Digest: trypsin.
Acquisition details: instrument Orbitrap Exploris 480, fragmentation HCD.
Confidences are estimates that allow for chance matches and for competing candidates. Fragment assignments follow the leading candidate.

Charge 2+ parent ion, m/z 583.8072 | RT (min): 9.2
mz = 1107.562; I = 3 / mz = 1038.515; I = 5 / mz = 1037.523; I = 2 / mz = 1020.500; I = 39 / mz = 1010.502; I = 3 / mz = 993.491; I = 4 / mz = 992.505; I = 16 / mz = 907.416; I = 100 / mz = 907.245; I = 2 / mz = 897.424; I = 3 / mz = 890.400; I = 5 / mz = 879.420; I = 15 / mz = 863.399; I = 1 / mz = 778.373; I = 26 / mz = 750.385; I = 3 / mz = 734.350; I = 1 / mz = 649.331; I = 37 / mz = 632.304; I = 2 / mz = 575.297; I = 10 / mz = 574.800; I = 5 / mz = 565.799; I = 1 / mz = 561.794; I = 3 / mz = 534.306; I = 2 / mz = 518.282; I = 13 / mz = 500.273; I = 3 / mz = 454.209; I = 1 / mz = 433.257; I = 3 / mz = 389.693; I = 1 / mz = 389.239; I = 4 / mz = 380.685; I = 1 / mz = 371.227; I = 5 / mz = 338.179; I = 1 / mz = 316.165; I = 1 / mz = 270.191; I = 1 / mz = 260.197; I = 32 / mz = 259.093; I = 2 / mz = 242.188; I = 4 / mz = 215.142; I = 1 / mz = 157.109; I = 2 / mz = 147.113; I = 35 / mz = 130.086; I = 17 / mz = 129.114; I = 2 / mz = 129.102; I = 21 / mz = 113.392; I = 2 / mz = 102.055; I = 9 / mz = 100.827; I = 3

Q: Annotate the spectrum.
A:
147.113: y1
260.197: y2
389.239: y3
518.282: y4
734.350: y6
897.424: y7
1010.502: y8
270.191: b2
433.257: b3
534.306: b4
649.331: b5
778.373: b6
389.693: b6²⁺
907.416: b7
454.209: b7²⁺
1020.500: b8
129.102: y1-H2O
130.086: y1-NH3
242.188: y2-H2O
371.227: y3-H2O
500.273: y4-H2O
632.304: b5-NH3
316.165: b5-H2O²⁺
380.685: b6-H2O²⁺
129.114: a1
879.420: a7
992.505: a8
574.800: parent-H2O²⁺
575.297: parent-NH3²⁺
259.093: internal-EE
102.055: imm(E)

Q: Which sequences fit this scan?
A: RIYTDEELK
Conf.: 99%

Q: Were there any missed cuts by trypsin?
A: Missed cleavages: 1; C-terminal to R1.

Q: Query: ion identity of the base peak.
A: m/z: 907.416 | Ion: b7 | Description: the first 7 residues (RIYTDEE), charge 1+

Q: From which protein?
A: Dissimilatory sulfite reductase alpha subunit (SAMN02745219_00872, A0A1M6D9M2, Desulfofundulus thermosubterraneus), residues 17 to 25.

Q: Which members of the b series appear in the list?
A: b2, b3, b4, b5, b6, b7 and b8.